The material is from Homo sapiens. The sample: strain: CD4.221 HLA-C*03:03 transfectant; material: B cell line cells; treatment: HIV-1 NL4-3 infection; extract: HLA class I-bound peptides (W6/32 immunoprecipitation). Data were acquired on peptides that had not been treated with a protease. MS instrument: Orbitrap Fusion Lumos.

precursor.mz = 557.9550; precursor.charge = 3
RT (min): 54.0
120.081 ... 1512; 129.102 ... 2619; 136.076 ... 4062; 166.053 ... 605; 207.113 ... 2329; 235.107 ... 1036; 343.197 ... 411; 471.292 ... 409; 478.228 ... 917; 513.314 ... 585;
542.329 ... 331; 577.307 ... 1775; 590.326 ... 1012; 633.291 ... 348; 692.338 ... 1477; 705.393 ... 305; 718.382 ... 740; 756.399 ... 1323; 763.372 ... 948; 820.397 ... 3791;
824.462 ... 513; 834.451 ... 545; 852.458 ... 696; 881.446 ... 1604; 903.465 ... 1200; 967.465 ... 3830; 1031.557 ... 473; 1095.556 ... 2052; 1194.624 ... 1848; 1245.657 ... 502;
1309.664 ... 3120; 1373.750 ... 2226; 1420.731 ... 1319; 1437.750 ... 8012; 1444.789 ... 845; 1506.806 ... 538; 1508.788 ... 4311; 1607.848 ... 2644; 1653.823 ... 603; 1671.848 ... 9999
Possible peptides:
* YAKDVKFGADARALM[+15.9949], secure, 99%
Mods: oxidation on M15 | Molecular formula: C74H118N20O22S | Intensity explained: 81% | Taxon: Homo sapiens | Neutral mass: 1670.843 Da | Order not shown by the fragments: V5-K6, D10-L14
What each peak is: immonium F at 120.081, immonium Y at 136.076, y1 at 166.053, a2 at 207.113, b2 at 235.107, int. KDV at 343.197, int. KDVK at 471.292, b4 at 478.228, y5-CH4SO at 513.314, y6 at 692.338, b6 at 705.393, y8-CH4SO at 756.399, y7 at 763.372, y8 at 820.397, a7 at 824.462, b7-H2O at 834.451, b7 at 852.458, y9-CH4SO at 903.465, y9 at 967.465, y10-CH4SO at 1031.557, y11 at 1194.624, y12-CH4SO at 1245.657, y12 at 1309.664, y13-CH4SO at 1373.750, y13-NH3 at 1420.731, y13 at 1437.750, y14-CH4SO at 1444.789, b14 at 1506.806, y14 at 1508.788, prec at 1671.848